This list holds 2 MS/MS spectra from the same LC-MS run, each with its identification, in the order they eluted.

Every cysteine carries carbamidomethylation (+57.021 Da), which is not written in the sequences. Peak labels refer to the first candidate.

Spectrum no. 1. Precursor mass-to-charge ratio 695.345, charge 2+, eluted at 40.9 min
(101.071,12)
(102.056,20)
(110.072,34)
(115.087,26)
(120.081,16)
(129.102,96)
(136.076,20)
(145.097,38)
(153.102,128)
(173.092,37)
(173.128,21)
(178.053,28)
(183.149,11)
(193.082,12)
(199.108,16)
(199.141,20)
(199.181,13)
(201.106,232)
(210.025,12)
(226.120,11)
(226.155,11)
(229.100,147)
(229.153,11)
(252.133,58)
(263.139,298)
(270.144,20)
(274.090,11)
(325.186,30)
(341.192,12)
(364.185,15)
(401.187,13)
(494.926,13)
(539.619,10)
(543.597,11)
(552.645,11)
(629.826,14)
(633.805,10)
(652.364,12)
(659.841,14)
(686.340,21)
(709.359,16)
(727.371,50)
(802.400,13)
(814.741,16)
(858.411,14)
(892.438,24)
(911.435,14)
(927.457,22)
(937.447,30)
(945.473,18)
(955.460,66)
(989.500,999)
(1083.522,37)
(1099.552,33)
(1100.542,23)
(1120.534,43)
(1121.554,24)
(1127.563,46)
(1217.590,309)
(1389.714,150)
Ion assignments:
263.139,y2
364.185,y3
892.438,y8
989.500,y9
1120.534,y10
1217.590,y11
173.092,b2
270.144,b3
401.187,b4
1127.563,b11
252.133,b3-H2O
145.097,a2
1099.552,a11
686.340,prec-H2O^2
199.108,internal TP
201.106,internal PM-CO
229.100,internal PM
341.192,internal PSR
120.081,immonium F
Candidate: ATPMPSRPSTTPF
Assignment confidence: 0.95
Alternative assignments: none
Chemical formula: C61H96N16O19S
Cleavages seen: 6 of 12
Stretches of unproven order: A1-T2, S6-T10, P12-F13

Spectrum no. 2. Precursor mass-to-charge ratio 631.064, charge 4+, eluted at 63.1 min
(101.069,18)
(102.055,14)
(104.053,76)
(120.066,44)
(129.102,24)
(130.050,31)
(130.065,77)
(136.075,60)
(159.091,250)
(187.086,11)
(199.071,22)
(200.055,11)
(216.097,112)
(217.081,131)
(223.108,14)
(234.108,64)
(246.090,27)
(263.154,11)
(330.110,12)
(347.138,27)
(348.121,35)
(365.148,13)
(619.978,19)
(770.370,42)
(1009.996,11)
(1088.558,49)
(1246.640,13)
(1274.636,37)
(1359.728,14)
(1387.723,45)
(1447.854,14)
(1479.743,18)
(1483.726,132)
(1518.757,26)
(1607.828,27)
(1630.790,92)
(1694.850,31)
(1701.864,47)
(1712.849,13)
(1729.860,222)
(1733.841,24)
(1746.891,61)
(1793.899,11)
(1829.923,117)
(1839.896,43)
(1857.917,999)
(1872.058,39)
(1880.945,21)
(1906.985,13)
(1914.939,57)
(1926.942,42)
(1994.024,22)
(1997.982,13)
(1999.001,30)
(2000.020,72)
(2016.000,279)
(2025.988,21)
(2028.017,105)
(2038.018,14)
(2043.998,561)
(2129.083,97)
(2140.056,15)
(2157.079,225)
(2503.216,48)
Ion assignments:
120.066,y1
234.108,y2
365.148,y3
770.370,b6
1483.726,b12
1630.790,b13
1729.860,b14
1857.917,b15
619.978,b15^3
2043.998,b16
2157.079,b17
102.055,y1-H2O
216.097,y2-H2O
217.081,y2-NH3
347.138,y3-H2O
348.121,y3-NH3
1733.841,y14-H2O
1712.849,b14-NH3
1839.896,b15-H2O
2025.988,b16-H2O
2140.056,b17-NH3
223.108,a2
1701.864,a14
1829.923,a15
2016.000,a16
2129.083,a17
246.090,internal MN
104.053,immonium M
136.075,immonium Y
159.091,immonium W
Candidate: YSKYLDSRRAQDFVQWLMNT
Assignment confidence: 0.90
Alternative assignments: none
Chemical formula: C113H169N31O33S
Cleavages seen: 9 of 19
Stretches of unproven order: Y1-D6, S7-D12

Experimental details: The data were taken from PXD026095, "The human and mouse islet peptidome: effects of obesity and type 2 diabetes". Species in the dataset: Homo sapiens and Mus musculus. Protease treatment was omitted before the peptides were measured. The data come from Q Exactive.